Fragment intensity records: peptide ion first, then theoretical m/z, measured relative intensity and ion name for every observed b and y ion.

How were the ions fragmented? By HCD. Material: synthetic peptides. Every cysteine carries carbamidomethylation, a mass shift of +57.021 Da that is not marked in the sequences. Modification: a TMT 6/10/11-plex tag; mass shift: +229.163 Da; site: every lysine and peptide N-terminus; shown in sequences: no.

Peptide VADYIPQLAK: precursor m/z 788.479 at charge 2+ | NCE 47
329.239 ... 0.20 (b1)
376.276 ... 0.14 (y1)
400.276 ... 0.10 (b2)
447.313 ... 0.11 (y2)
515.303 ... 1.00 (b3)
560.397 ... 0.07 (y3)
678.366 ... 0.21 (b4)
688.456 ... 0.02 (y4)
785.508 ... 0.10 (y5)
791.450 ... 0.05 (b5)

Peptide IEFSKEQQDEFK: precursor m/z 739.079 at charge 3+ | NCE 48
343.254 ... 0.78 (b1)
376.276 ... 0.58 (y1)
472.297 ... 1.00 (b2)
523.344 ... 0.30 (y2)
532.331 ... 0.05 (b5²⁺)
596.853 ... 0.03 (b6²⁺)
619.365 ... 0.31 (b3)
652.387 ... 0.20 (y3)
706.397 ... 0.20 (b4)
767.414 ... 0.10 (y4)
782.425 ... 0.05 (b9²⁺)
895.472 ... 0.04 (y5)
1023.531 ... 0.03 (y6)
1152.573 ... 0.03 (y7)

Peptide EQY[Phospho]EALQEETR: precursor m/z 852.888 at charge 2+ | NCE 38
175.119 ... 0.53 (y1)
276.167 ... 1.00 (y2)
359.213 ... 0.61 (b1)
405.209 ... 0.31 (y3)
487.271 ... 0.31 (b2)
534.252 ... 0.16 (y4)
662.310 ... 0.15 (y5)
730.301 ... 0.12 (b3)
775.394 ... 0.11 (y6)
846.432 ... 0.23 (y7)
859.344 ... 0.31 (b4)
930.381 ... 0.41 (b5)
975.474 ... 0.09 (y8)
1043.465 ... 0.24 (b6)
1171.523 ... 0.09 (b7)
1218.504 ... 0.05 (y9)
1300.566 ... 0.07 (b8)
1429.609 ... 0.05 (b9)
1530.656 ... 0.07 (b10)

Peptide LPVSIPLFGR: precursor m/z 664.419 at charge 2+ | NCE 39
175.119 ... 0.13 (y1)
232.140 ... 0.04 (y2)
343.254 ... 0.90 (b1)
440.307 ... 0.04 (b2)
539.375 ... 0.05 (b3)
589.346 ... 0.29 (y5)
626.407 ... 0.25 (b4)
702.430 ... 0.04 (y6)
739.492 ... 0.17 (b5)
789.462 ... 0.09 (y7)
888.530 ... 0.04 (y8)
949.628 ... 0.03 (b7)
985.583 ... 1.00 (y9)
1153.718 ... 0.03 (b9)

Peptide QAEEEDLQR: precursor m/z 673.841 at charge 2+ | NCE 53
175.119 ... 1.00 (y1)
303.178 ... 0.14 (y2)
358.229 ... 0.67 (b1)
416.262 ... 0.46 (y3)
429.266 ... 0.32 (b2)
531.289 ... 0.06 (y4)
558.308 ... 0.33 (b3)
660.331 ... 0.04 (y5)
687.351 ... 0.16 (b4)
789.374 ... 0.02 (y6)
816.394 ... 0.05 (b5)
931.421 ... 0.10 (b6)

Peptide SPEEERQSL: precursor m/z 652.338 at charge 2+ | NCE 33
132.102 ... 0.05 (y1)
219.134 ... 0.14 (y2)
317.202 ... 1.00 (b1)
347.193 ... 0.06 (y3)
479.246 ... 0.64 (b6²⁺)
494.241 ... 0.06 (y8²⁺)
503.294 ... 0.25 (y4)
543.298 ... 0.40 (b3)
586.791 ... 0.25 (b8²⁺)
632.336 ... 0.76 (y5)
672.340 ... 0.75 (b4)
761.379 ... 0.20 (y6)
801.383 ... 0.31 (b5)
890.421 ... 0.02 (y7)
987.474 ... 0.74 (y8)